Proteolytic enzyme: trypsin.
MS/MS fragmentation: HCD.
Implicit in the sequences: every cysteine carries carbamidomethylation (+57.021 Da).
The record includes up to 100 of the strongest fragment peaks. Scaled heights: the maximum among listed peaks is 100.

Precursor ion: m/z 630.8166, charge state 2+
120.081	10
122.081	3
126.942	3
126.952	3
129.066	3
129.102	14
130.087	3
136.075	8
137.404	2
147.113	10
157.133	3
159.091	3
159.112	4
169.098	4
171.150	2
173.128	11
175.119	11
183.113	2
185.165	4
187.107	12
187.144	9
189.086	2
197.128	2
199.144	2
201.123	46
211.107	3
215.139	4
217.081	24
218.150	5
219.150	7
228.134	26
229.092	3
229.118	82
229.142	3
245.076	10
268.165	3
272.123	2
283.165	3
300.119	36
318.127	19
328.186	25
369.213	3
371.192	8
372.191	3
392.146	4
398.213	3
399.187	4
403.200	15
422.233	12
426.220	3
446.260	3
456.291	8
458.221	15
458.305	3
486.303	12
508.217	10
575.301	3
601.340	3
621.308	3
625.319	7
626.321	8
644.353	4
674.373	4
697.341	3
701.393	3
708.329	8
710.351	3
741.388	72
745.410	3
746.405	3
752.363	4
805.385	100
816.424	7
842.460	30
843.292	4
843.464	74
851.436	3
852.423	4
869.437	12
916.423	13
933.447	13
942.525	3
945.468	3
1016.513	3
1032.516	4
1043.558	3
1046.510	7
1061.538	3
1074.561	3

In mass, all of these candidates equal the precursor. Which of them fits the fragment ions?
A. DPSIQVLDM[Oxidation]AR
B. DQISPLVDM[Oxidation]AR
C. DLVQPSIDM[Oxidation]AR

C, sequence DLVQPSIDM[Oxidation]AR. Totals of matched b and y ions: 4 for A, 2 for B and 10 for C.

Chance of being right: 0.99
Annotated peaks:
y(1): 175.119
y(4): 508.217
y(5): 621.308
y(6): 708.329
y(7): 805.385
y(7)^2: 403.200
y(8): 933.447
y(9): 1032.516
b(2): 229.118
b(3): 328.186
y(7)-64: 741.388
y(8)-17: 916.423
y(8)-18^2: 458.221
b(2)-18: 211.107
a(2): 201.123